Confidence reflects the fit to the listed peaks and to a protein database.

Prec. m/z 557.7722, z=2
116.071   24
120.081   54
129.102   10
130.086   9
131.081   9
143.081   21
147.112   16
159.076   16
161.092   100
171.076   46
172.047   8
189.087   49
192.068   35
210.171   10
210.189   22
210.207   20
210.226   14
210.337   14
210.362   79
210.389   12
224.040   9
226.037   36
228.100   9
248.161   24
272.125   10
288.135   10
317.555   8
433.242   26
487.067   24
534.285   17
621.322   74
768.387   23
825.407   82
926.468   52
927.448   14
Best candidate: TSTGFSTGGATK
Probability: 99%
Molecular formula: C46H75N13O19
Theoretical neutral mass: 1113.5302 Da
Intensity explained: 63%
Bonds covered: 8 of 11
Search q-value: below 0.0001
Source protein: Deoxyribose-phosphate aldolase (deoC, P39121)
Position in protein: 153-164
Taxon: Bacillus subtilis
Residues whose order the peaks leave open: T1-S2, G8-A10
Ions assigned:
| m/z | ion |
|---|---|
| 120.081 | imm F |
| 129.102 | y1-H2O |
| 130.086 | y1-NH3 |
| 131.081 | internal-TG-CO |
| 147.112 | y1 |
| 159.076 | internal-TG |
| 161.092 | a2 |
| 171.076 | b2-H2O |
| 189.087 | b2 |
| 248.161 | y2 |
| 272.125 | b3-H2O |
| 433.242 | y5 |
| 534.285 | y6 |
| 621.322 | y7 |
| 768.387 | y8 |
| 825.407 | y9 |
| 926.468 | y10 |

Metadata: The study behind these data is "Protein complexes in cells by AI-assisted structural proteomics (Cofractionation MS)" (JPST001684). The sample under study is from Bacillus subtilis subsp. subtilis str. 168. Experimental condition: strain: 168. Digested with trypsin. Analysis was carried out on Q Exactive.